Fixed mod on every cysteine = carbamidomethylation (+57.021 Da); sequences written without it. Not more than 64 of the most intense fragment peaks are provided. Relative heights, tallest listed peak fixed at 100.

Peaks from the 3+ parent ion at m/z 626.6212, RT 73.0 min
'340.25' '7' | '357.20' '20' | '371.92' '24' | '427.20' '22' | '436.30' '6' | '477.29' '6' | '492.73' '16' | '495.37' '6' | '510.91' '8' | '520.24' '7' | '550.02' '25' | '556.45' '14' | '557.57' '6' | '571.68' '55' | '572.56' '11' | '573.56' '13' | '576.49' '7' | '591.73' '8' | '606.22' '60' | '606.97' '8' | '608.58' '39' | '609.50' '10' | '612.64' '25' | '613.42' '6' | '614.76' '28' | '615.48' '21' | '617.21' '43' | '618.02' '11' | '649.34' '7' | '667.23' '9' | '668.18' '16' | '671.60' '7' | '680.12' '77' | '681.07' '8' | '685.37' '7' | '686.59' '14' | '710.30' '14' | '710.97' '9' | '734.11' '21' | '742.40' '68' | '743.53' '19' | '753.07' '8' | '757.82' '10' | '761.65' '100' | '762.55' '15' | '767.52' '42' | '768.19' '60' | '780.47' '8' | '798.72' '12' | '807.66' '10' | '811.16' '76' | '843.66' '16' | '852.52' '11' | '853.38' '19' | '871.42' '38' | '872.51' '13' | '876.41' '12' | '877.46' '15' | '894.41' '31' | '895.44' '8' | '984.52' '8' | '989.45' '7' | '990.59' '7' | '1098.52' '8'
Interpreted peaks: 427.20 y_3 | 685.37 y_5 | 742.40 y_6 | 371.92 y_6^2 | 871.42 y_7 | 436.30 y_7^2 | 984.52 y_8 | 492.73 y_8^2 | 1098.52 y_9 | 550.02 y_9^2 | 606.22 y_10^2 | 680.12 y_11^2 | 761.65 y_12^2 | 811.16 y_13^2 | 573.56 y_14^3 | 357.20 b_3 | 520.24 b_4 | 780.47 b_6 | 894.41 b_7 | 852.52 b_14^2 | 853.38 y_7-H2O | 649.34 b_5-H2O | 876.41 b_7-H2O | 989.45 b_8-H2O | 495.37 b_8-H2O^2 | 667.23 b_5 or y_5-H2O | 743.53 y_6+i | 872.51 y_7+i | 895.44 b_7+i
Plausible peptides:
1. CPVYFINIEGEEHDR (prob. 0.99)
Theoretical neutral mass: 1876.8414 Da
Intensity explained: 55%
Protein: Valine--tRNA ligase, mitochondrial (VAS1, P07806)

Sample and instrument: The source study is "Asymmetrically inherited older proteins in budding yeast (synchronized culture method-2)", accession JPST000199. Organism: Saccharomyces cerevisiae. Conditions of this sample: run type: fraction series; material: mother cells; time: one synchronized cell cycle from virgin G1 cells; fraction: 4. The proteins were cleaved with trypsin. Tandem mass spectra were obtained on LTQ Orbitrap. Expect fragment mass errors of up to 0.5 m/z.